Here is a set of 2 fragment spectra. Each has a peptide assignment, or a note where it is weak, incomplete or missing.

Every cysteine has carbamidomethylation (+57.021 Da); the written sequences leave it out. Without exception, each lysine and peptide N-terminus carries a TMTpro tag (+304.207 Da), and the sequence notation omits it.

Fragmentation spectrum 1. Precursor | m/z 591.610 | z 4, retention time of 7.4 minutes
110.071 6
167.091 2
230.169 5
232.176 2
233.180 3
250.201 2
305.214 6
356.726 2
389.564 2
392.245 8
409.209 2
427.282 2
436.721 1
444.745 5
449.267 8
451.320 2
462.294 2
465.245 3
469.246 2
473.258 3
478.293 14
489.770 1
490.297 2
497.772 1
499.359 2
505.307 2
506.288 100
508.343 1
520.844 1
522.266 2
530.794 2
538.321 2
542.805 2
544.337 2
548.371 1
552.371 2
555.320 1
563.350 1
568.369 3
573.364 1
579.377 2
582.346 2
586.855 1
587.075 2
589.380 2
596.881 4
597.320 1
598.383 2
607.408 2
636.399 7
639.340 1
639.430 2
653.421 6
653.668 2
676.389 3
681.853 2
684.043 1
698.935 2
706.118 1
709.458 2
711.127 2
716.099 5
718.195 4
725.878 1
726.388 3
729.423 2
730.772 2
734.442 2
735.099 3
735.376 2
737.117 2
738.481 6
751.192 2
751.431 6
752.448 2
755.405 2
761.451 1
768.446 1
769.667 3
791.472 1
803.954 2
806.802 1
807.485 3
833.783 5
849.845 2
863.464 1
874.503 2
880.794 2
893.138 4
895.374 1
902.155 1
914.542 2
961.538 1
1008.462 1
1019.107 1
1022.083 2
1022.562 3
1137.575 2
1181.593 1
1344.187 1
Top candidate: KGEVLGLLGHN[Deamidated]GAGK, probability 50%; alternatively KGEVIGLLGHN[Deamidated]GAGK, probability 50%
The sequence fits with Ile and with Leu.
Peak labels for the first candidate: {"H immonium": 110.071, "cleaved tag": 305.214, "y(6)^2": 444.745, "y(1)": 451.320, "b(3)^2": 462.294, "y(7)^2": 473.258, "y(2)": 508.343, "b(5)^2": 568.369, "y(3)": 579.377, "b(6)^2": 596.881, "y(4)": 636.399, "b(7)^2": 653.421, "b(9)^2": 738.481, "y(5)": 751.431}

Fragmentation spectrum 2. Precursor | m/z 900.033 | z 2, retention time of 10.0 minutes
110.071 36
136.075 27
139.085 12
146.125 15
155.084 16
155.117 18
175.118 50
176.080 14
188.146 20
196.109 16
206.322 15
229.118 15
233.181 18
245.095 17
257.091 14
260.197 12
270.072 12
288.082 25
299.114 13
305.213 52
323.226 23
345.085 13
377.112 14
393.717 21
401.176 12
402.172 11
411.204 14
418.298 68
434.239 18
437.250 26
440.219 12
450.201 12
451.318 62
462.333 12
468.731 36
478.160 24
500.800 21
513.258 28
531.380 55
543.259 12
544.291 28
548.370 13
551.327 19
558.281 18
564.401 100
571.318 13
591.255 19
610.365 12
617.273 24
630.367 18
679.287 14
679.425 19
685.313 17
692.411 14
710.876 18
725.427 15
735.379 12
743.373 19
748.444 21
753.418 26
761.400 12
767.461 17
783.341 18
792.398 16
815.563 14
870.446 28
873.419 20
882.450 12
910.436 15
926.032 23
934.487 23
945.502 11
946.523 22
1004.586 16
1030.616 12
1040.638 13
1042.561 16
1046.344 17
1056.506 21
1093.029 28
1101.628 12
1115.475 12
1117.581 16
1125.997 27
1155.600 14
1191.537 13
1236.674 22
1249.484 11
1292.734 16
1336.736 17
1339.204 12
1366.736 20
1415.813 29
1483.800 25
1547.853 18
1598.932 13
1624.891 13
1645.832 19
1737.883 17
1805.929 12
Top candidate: LLLNTTCDLK, probability 70%; alternatively LLINTTCDLK, probability 30%
The sequence fits with Ile and with Leu.
Peak labels for the first candidate: {"cleaved tag": 305.213, "b(1)": 418.298, "y(1)": 451.318, "b(2)": 531.380, "y(2)": 564.401, "y(3)": 679.425, "y(7)": 1155.600}

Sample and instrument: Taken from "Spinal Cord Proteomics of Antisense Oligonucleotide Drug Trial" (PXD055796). Taxonomy: Homo sapiens. Recorded for this sample: run type: fraction series; material: spinal cord tissue; extract: high-pH reversed-phase peptide fraction; fraction: 23. Proteins were proteolysed with trypsin. Spectra were acquired by HCD fragmentation; the instrument was Orbitrap Astral.